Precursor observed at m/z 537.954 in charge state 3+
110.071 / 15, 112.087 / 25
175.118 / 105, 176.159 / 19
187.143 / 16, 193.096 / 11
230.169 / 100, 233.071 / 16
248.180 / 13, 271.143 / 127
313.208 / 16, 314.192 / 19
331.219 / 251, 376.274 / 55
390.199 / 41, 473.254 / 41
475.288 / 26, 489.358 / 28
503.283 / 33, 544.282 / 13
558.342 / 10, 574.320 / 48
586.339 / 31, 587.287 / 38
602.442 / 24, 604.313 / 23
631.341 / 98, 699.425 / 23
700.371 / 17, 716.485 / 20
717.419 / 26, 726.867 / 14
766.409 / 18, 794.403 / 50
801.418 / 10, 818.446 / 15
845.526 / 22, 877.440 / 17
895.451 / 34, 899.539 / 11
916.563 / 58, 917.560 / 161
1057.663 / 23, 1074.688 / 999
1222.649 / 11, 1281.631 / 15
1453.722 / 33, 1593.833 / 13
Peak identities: 331.22 -> y2, 175.12 -> y1, 230.17 -> intact tag, 631.34 -> b4, 794.40 -> b5, 574.32 -> b3, 390.20 -> b1, 587.29 -> y5-17, 895.45 -> b6, 503.28 -> b2, 475.29 -> a2, 112.09 -> imm(R-17), 604.31 -> y5, 314.19 -> y2-17, 766.41 -> a5, 877.44 -> b6-18, 700.37 -> y6-17, 313.21 -> y2-18, 818.45 -> y7, 1281.63 -> b10, 1222.65 -> y11, 801.42 -> y7-17
Best hit: [+229.1629]-C[+57.0215]IAGYTLSADRR
Conf.: 0.99
Modifications: a TMT 6/10/11-plex tag on the N-terminus and carbamidomethylation on C1
Molecular formula: C65[13C]4H115N20[15N]O21S
Monoisotopic mass: 1610.8402 Da
Bonds covered: 9 of 11
Measured neutral mass: 1610.840 Da
Termini: one end was not made by the enzyme
Order not shown by the fragments: S8-D10

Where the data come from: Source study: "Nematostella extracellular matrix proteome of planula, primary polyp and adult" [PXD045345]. The sample derives from Nematostella vectensis. Sample details: material: decellularized mesoglea (extracellular matrix). Digested with trypsin. Source instrument: Q Exactive.